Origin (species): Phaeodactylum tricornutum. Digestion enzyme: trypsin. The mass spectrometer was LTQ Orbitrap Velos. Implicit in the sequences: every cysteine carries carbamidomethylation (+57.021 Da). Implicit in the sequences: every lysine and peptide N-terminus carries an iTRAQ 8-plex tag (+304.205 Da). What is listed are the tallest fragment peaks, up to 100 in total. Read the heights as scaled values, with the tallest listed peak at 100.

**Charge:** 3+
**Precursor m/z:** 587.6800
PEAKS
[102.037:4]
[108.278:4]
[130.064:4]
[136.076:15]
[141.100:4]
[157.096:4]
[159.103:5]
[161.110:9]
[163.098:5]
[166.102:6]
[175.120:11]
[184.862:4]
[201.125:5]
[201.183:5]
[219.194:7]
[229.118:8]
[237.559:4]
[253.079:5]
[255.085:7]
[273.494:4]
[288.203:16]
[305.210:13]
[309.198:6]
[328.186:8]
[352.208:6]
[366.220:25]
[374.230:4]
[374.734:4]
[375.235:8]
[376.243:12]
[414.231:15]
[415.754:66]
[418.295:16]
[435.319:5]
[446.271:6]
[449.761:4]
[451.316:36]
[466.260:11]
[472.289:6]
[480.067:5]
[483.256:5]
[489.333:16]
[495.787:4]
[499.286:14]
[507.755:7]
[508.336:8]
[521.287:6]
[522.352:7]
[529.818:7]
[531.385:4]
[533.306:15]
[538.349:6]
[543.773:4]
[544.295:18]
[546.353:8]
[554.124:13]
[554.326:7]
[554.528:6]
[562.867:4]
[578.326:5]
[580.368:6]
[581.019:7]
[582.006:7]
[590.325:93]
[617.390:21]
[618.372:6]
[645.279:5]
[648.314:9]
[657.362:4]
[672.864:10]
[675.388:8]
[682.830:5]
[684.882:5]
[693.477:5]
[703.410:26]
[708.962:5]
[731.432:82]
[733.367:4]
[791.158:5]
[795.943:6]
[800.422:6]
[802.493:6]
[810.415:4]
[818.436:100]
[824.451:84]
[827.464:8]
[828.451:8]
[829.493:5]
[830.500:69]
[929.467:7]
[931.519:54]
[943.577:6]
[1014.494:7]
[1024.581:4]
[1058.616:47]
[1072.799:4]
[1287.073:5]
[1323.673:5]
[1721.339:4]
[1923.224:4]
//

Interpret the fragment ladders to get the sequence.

A precursor at m/z 587.6800 with charge 3+ means a neutral mass of 1760.018 Da.

y series, read from the C-terminus, starting from water plus a proton (19.018):
y1 175.120: +156.102 = R
y3 375.235: +200.115 = possibly L/I + S, or T + V
y4 446.271: +71.036 = A
y5 533.306: +87.035 = S
y6 590.325: +57.019 = G
y7 703.410: +113.085 = L/I
y8 818.436: +115.026 = perhaps D
y9 931.519: +113.083 = L/I
Last y ion to whole peptide (MH+): 829.51 = a gap, not read here

b ladder (N-terminus first), start = proton (1.007):
b1 376.243: +375.236 = A with the terminal +304.21
b2 489.333: +113.090 = L/I
b3 546.353: +57.020 = G
b4 617.390: +71.037 = A
b5 731.432: +114.042 = N
b6 830.500: +99.068 = V
b7 943.577: +113.077 = L/I
b8 1058.616: +115.039 = perhaps D

These steps get as far as ALGANVL[gap 115.039]LGSA[gap 200.115]R, leaving the gaps open. Any L could be I.

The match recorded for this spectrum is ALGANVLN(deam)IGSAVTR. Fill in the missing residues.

115.039 Da is N(deam), whose residues add up to 115.027.
200.115 Da is VT, whose residues add up to 200.116.
Whole peptide: calculated 1760.010 Da, measured 1760.018.

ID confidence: 0.99
Peak assignments: y1 (175.120) | y3 (375.235) | y4 (446.271) | y5 (533.306) | y6 (590.325) | y7 (703.410) | y7²⁺ (352.208) | y8 (818.436) | y9 (931.519) | y9²⁺ (466.260) | b1 (376.243) | b2 (489.333) | b3 (546.353) | b4 (617.390) | b5 (731.432) | b6 (830.500) | b7 (943.577) | b8 (1058.616) | y8-H2O (800.422) | y14-NH3²⁺ (684.882) | prec-NH3³⁺ (582.006) | int(VT) (201.125) | int(LN(deam)) (229.118) | int(VLN(deam)) (328.186) | intact tag (305.210)